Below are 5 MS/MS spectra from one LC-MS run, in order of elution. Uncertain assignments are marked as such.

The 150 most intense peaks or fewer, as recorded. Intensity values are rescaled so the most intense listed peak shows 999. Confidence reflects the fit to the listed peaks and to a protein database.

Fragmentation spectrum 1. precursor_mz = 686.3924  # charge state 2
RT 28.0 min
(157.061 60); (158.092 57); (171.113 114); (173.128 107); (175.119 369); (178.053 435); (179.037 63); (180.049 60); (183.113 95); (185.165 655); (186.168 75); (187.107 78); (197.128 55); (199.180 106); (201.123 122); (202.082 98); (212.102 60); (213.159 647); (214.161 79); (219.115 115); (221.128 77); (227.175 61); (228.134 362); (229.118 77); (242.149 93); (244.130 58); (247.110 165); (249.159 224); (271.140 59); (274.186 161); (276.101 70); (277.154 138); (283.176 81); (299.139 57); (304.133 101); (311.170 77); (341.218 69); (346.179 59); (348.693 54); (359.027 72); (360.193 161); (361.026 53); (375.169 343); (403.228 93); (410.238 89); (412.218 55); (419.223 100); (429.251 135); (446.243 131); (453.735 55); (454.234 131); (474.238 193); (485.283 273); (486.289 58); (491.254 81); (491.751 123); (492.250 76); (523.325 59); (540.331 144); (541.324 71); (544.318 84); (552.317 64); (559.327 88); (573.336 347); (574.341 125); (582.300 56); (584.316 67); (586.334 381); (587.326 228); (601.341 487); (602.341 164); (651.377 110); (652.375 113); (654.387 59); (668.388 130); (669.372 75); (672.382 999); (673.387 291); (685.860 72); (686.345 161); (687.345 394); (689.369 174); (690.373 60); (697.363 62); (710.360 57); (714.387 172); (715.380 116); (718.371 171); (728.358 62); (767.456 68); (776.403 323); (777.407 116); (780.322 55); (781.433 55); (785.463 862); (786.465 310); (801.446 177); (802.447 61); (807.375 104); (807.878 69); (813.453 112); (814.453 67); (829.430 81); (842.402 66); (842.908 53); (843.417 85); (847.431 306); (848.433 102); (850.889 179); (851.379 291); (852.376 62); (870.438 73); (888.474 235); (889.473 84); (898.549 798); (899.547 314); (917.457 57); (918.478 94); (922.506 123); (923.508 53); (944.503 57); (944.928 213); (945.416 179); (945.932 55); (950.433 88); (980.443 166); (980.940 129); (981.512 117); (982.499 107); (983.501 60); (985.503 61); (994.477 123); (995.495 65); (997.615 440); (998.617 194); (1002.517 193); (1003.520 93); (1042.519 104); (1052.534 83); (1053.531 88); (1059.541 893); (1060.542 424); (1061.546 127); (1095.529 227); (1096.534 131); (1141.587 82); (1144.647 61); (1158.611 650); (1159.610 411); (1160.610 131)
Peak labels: y1 +R at 175.119, y2 +V at 274.186, y3 +E at 403.228, y5 +GI at 573.336, y7 +EV at 801.446, y8 +S at 888.474, y9 +N at 1002.517, y10 +G at 1059.541, y11 +V at 1158.611, b2 +LV at 213.159, y1-NH3 at 158.092, y6-H2O at 654.387, y9-NH3 at 985.503, y10-NH3 at 1042.519, y11-NH3 at 1141.587, b6-H2O at 552.317, a2 at 185.165, int(VGN) at 271.140, a2 13C at 186.168, b2 13C at 214.161, y5 13C at 574.341, y7 13C at 802.447, y8 13C at 889.473, y9 13C at 1003.520, y10 13C at 1060.542, y10 13C2 at 1061.546, y11 13C at 1159.610, y11 13C2 at 1160.610
Sequence: LVVGNSEVGIEVR as its M+1 isotope
Reliability: 0.90
Backbone bonds with an ion: 9 of 12

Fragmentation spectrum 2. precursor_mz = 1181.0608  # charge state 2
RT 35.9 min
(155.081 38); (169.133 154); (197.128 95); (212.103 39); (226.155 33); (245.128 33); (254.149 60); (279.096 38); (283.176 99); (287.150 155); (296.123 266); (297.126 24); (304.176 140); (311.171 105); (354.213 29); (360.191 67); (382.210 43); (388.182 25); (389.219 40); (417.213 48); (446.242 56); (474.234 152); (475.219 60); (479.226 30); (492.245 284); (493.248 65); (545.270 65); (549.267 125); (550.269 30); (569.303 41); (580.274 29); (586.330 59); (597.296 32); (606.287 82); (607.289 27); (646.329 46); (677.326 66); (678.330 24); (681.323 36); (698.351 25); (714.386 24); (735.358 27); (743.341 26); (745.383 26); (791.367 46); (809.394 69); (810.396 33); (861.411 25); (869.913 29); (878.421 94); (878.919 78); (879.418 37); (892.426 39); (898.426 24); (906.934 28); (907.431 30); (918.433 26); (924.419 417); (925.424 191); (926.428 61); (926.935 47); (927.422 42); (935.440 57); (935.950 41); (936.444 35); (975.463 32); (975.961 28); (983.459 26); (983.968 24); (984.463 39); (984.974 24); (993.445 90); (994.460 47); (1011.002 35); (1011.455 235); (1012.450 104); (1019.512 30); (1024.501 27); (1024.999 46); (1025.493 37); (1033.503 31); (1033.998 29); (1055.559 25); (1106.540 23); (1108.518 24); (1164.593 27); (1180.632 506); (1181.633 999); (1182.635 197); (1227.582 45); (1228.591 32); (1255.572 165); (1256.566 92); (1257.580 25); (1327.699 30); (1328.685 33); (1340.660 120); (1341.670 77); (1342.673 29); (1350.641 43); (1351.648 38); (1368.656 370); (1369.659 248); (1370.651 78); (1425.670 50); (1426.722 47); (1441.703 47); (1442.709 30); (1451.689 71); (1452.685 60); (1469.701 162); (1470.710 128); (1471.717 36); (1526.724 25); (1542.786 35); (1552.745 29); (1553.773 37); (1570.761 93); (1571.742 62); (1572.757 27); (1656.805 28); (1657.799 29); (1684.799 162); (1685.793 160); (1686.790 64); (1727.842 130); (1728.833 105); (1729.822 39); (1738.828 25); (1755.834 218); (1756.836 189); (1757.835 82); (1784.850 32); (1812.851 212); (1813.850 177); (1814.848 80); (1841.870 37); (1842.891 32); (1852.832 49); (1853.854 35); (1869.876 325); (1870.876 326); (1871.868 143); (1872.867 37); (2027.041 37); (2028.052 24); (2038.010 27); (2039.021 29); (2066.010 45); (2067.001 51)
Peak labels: y2 +YN at 296.123, y4 +PV at 492.245, y5 +G at 549.267, y6 +G at 606.287, y7 +A at 677.326, y8 +N at 791.367, y9 +T at 892.426, y11 +LT at 1106.540, y15 at 1552.745, b2 +FR at 304.176, b6 at 646.329, b7 +Y at 809.394, b8 +D at 924.419, b9 +S at 1011.455, b10 +P at 1108.518, b11 +F at 1255.572, b12 +L at 1368.656, b13 +T at 1469.701, b13^2 at 735.358, b14 +T at 1570.761, b15 +N at 1684.799, b16 +A at 1755.834, b16^2 at 878.421, b17 +G at 1812.851, b17^2 at 906.934, b18 +G at 1869.876, b18^2 at 935.440, b20 +PV at 2066.010, b20^2 at 1033.503, y2-NH3 at 279.096, y4-H2O at 474.234, y4-NH3 at 475.219, y10-H2O at 975.463, b2-NH3 at 287.150, b12-H2O at 1350.641, b13-H2O at 1451.689, b16-NH3^2 at 869.913, b17-NH3^2 at 898.426, b18-NH3 at 1852.832, b20-H2O^2 at 1024.501, b20-NH3^2 at 1024.999, a9 at 983.459, a11 at 1227.582, a12 at 1340.660, a13 at 1441.703, a15 at 1656.805, a16 at 1727.842, a17 at 1784.850, a18 at 1841.870, a20 at 2038.010, int(GP) at 155.081, int(PV-CO) at 169.133, int(PV) at 197.128, int(GGP) at 212.103, int(PF) at 245.128, int(GPV) at 254.149, int(GGPV) at 311.171, int(PVY) at 360.191, int(TTNA) at 388.182, int(GPVY) at 417.213, y2 13C at 297.126, y4 13C at 493.248, y5 13C at 550.269, y6 13C at 607.289, y7 13C at 678.330, b7 13C at 810.396, b16^2 13C at 878.919, b16^2 13C2 at 879.418, b17^2 13C at 907.431, b8 13C at 925.424, b8 13C2 at 926.428, b18^2 13C at 935.950, b18^2 13C2 at 936.444, b9 13C at 1012.450, b20-NH3^2 13C at 1025.493, b20^2 13C at 1033.998, a11 13C at 1228.591, b11 13C at 1256.566, a12 13C at 1341.670, a12 13C2 at 1342.673, b12-H2O 13C at 1351.648, b12 13C at 1369.659, b12 13C2 at 1370.651, a13 13C at 1442.709, b13-H2O 13C at 1452.685, b13 13C at 1470.710, b13 13C2 at 1471.717, a15 13C at 1657.799, b15 13C at 1685.793, b15 13C2 at 1686.790, a16 13C at 1728.833, a16 13C2 at 1729.822, b16 13C at 1756.836, b16 13C2 at 1757.835, b17 13C at 1813.850, b17 13C2 at 1814.848, b18 13C at 1870.876, b18 13C2 at 1871.868, b18 13C3 at 1872.867, a20 13C at 2039.021, b20 13C at 2067.001
Sequence: FRPSSAYDSPFLTTNAGGPVYN
Reliability: 0.99
Backbone bonds with an ion: 15 of 21

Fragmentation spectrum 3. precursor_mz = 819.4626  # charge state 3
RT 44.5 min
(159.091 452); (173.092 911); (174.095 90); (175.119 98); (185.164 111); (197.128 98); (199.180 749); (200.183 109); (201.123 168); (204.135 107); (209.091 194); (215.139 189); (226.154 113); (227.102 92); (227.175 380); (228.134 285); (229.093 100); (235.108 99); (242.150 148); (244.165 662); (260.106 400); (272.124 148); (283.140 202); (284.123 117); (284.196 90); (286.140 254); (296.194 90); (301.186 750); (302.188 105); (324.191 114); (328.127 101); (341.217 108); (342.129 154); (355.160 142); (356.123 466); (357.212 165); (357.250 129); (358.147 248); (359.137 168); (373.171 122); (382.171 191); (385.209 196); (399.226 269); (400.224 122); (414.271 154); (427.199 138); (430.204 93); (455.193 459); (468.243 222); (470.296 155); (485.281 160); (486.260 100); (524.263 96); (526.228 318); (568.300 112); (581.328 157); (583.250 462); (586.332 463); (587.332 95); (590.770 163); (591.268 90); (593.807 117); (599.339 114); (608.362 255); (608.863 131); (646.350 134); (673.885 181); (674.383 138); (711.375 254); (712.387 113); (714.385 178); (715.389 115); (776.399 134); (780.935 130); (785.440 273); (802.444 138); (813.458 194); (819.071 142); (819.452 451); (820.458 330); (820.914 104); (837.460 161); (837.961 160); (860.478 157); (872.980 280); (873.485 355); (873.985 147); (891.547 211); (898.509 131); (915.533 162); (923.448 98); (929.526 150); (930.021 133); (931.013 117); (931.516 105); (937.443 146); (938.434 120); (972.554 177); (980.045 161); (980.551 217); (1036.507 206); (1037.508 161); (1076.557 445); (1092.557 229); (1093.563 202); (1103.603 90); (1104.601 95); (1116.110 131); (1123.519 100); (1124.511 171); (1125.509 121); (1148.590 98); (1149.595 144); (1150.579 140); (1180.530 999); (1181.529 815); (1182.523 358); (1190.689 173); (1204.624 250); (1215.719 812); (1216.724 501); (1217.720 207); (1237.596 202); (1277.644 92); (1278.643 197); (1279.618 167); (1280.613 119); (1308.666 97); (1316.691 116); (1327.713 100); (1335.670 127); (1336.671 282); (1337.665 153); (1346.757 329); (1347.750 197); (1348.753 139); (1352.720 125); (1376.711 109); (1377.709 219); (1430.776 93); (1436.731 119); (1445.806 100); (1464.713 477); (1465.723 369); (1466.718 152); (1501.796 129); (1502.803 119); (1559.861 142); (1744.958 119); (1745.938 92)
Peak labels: y2 +PK at 244.165, y3 +L at 357.250, y7 at 891.547, y10 +PNI at 1215.719, y10^2 at 608.362, y11 +M at 1346.757, y11^2 at 673.885, y14 +GGV at 1559.861, y15^2 +N at 837.460, y16 +A at 1744.958, y16^2 at 872.980, y17^2 +I at 929.526, y18^2 +T at 980.045, b2 +LL at 227.175, b3 +G at 284.196, b4 +D at 399.226, b6 +VT at 599.339, y2-H2O at 226.154, b6-H2O at 581.328, a2 at 199.180, prec-H2O^3 at 813.458, int(NGG) at 229.093, int(GDV) at 272.124, int(LGD) at 286.140, int(NLL) at 341.217, int(GDVT) at 373.171, int(LGDV) at 385.209, a2 13C at 200.183, y10^2 13C at 608.863, y11^2 13C at 674.383, y15^2 13C at 837.961, y16^2 13C at 873.485, y16^2 13C2 at 873.985, y17^2 13C at 930.021, y18^2 13C at 980.551, y10 13C at 1216.724, y10 13C2 at 1217.720, y11 13C at 1347.750, y11 13C2 at 1348.753
Sequence: LLGDVTIANGGVMPNIH(cam)NLLLPK
Reliability: 0.65
Other contenders: something else - 0.35

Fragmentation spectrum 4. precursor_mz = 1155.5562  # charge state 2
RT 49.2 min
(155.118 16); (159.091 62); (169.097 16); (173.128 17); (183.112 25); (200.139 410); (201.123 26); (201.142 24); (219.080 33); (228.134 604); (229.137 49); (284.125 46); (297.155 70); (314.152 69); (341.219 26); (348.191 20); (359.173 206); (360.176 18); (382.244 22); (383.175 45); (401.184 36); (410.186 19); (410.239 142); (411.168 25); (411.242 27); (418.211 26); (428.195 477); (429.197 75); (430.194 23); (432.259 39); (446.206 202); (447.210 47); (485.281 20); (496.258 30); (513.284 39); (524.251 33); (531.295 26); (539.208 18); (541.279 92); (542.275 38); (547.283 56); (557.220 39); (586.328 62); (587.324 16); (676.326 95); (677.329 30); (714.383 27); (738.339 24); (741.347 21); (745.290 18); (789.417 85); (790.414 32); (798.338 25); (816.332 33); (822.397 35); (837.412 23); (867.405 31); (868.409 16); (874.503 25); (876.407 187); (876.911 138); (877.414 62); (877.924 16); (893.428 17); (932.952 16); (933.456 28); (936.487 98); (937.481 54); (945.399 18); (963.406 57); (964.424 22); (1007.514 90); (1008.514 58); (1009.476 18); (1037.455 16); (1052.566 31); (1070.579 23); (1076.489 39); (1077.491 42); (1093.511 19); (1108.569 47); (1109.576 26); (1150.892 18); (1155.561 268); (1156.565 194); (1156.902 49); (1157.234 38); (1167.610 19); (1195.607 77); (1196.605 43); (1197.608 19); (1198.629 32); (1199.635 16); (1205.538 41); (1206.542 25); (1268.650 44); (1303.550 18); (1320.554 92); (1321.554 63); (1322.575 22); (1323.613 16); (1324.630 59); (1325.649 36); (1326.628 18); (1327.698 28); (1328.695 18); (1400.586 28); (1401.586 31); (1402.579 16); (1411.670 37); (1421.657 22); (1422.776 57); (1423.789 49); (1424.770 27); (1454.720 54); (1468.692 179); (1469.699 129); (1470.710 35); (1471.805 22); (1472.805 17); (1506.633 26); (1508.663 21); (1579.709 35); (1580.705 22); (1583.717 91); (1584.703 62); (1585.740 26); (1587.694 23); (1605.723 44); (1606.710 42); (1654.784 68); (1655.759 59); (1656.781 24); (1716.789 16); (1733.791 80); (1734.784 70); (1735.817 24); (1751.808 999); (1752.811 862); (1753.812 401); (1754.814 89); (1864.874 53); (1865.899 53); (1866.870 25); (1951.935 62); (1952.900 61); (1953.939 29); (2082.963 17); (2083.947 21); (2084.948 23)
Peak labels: y3 +WVK at 432.259, y4 +D at 547.283, y5 +E at 676.326, y6 +I at 789.417, y7 +F at 936.487, y8 +A at 1007.514, y9 +T at 1108.569, y10 +S at 1195.607, y11 +E at 1324.630, y12 +S at 1411.670, y13 +G at 1468.692, y14 +D at 1583.717, y15 +A at 1654.784, y16 +P at 1751.808, y16^2 at 876.407, y17 +L at 1864.874, y17^2 at 932.952, y18 +S at 1951.935, y19 +M at 2082.963, b2 +(cam)-GL at 228.134, b3 +M at 359.173, b4 +S at 446.206, y16-H2O at 1733.791, y16-H2O^2 at 867.405, b4-H2O at 428.195, b5-H2O at 541.279, a2 at 200.139, a4 at 418.211, int(PA) at 169.097, int(SL-CO) at 173.128, int(SL-H2O) at 183.112, int(SL) at 201.123, int(MS) at 219.080, int(PAD) at 284.125, int(DWV) at 401.184, int(PADGSE) at 557.220, imm(W) at 159.091, a2 13C at 201.142, b2 13C at 229.137, b3 13C at 360.176, b4-H2O 13C at 429.197, b4 13C at 447.210, y5 13C at 677.329, y6 13C at 790.414, y16^2 13C at 876.911, y16^2 13C2 at 877.414, y17^2 13C at 933.456, y8 13C at 1008.514, y9 13C at 1109.576, y10 13C at 1196.605, y10 13C2 at 1197.608, y13 13C at 1469.699, y13 13C2 at 1470.710, y16-H2O 13C at 1734.784, y16 13C at 1752.811, y16 13C2 at 1753.812, y16 13C3 at 1754.814
Sequence: (cam)-GLMSLPADGSESTAFIEDWVK
Reliability: 0.75
Other contenders: something else - 0.25

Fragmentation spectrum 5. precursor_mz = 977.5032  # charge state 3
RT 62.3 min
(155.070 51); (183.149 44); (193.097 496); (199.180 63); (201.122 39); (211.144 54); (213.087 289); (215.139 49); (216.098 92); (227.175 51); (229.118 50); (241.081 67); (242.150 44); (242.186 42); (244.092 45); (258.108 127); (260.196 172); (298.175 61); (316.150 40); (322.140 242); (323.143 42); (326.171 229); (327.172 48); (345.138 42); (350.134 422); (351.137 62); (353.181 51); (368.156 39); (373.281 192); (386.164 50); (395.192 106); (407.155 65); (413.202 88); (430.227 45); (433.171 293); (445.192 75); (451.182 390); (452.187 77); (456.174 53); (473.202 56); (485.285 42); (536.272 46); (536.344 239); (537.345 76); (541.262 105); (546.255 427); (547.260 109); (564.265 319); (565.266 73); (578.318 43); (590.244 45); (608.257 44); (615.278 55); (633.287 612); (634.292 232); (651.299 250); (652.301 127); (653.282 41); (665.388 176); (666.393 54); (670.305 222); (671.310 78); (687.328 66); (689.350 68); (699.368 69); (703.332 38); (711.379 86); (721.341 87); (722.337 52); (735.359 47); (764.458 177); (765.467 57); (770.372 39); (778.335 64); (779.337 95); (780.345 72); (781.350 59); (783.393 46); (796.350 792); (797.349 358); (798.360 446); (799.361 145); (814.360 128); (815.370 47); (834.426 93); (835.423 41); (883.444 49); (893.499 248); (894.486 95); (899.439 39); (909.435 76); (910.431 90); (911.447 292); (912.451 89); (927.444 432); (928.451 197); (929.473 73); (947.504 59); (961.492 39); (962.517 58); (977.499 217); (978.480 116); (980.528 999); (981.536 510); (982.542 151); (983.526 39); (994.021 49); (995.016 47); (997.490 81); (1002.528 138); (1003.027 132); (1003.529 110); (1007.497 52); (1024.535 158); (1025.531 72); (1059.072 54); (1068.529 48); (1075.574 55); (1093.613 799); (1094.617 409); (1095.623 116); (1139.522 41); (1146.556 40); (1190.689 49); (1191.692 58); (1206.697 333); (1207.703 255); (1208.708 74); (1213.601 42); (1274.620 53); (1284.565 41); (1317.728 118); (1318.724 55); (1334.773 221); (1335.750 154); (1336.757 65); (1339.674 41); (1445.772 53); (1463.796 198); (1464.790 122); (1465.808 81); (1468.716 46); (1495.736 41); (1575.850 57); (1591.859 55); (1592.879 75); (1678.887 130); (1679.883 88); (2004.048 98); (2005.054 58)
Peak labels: y2 +LK at 260.196, y3 +L at 373.281, y4 +Y at 536.344, y5 +E at 665.388, y6 +V at 764.458, y7 +E at 893.499, y8 +S at 980.528, y9 +L at 1093.613, y10 +L at 1206.697, y12 +EQ at 1463.796, y13 +Q at 1591.859, y14 +S at 1678.887, y17 +PDL at 2004.048, y17^2 at 1002.528, y18^2 +L at 1059.072, b2 +(cam)-YE at 350.134, b3 +T at 451.182, b4 +L at 564.265, b5 +S at 651.299, b6 +Y at 814.360, b7 +L at 927.444, b9 +PD at 1139.522, y2-H2O at 242.186, y8-H2O at 962.517, y11-NH3 at 1317.728, y17-NH3^2 at 994.021, b3-H2O at 433.171, b4-H2O at 546.255, b5-H2O at 633.287, b6-H2O at 796.350, b7-H2O at 909.435, a1 at 193.097, a2 at 322.140, a4 at 536.272, prec^3 at 977.499, int(LP-CO) at 183.149, int(LL-CO) at 199.180, int(LS) at 201.122, int(LP) at 211.144, int(PD) at 213.087, int(TL) at 215.139, int(SQ) at 216.098, int(LL) at 227.175, int(DL) at 229.118, int(QL) at 242.150, int(QE) at 258.108, int(DLS) at 316.150, int(LPD) at 326.171, int(SQE) at 345.138, int(QEQ-H2O) at 368.156, int(QEQ) at 386.164, int(PDLS) at 413.202, int(SEVE) at 445.192, int(SQEQ) at 473.202, int(PDLSQ) at 541.262, int(PDLSQE) at 670.305, a2 13C at 323.143, int(LPD) 13C at 327.172, b2 13C at 351.137, b3 13C at 452.187, y4 13C at 537.345, b4-H2O 13C at 547.260, b4 13C at 565.266, b5-H2O 13C at 634.292, b5 13C at 652.301, y5 13C at 666.393, int(PDLSQE) 13C at 671.310, y6 13C at 765.467, b6-H2O 13C at 797.349, b6 13C at 815.370, b7 13C at 928.451, y8 13C at 981.536, y8 13C2 at 982.542, y17^2 13C at 1003.027, y17^2 13C2 at 1003.529, y9 13C at 1094.617, y9 13C2 at 1095.623, y10 13C at 1207.703, y10 13C2 at 1208.708, y11-NH3 13C at 1318.724, y12 13C at 1464.790, y14 13C at 1679.883, y17 13C at 2005.054
Sequence: (cam)-YETLSYLPDLSQEQLLSEVEYLLK
Reliability: 0.70
Other contenders: something else - 0.30

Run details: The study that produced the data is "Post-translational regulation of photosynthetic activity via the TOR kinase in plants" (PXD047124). Sampled organism(s): Nicotiana benthamiana. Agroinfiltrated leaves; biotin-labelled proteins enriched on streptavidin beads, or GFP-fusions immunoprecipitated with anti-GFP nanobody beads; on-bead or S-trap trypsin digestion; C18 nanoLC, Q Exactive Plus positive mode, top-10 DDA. Recorded for this sample: material: leaf; treatment: AZD-8055 (TOR inhibitor); dose: 10 µM. The digest was prepared with trypsin. Fragmentation used: HCD.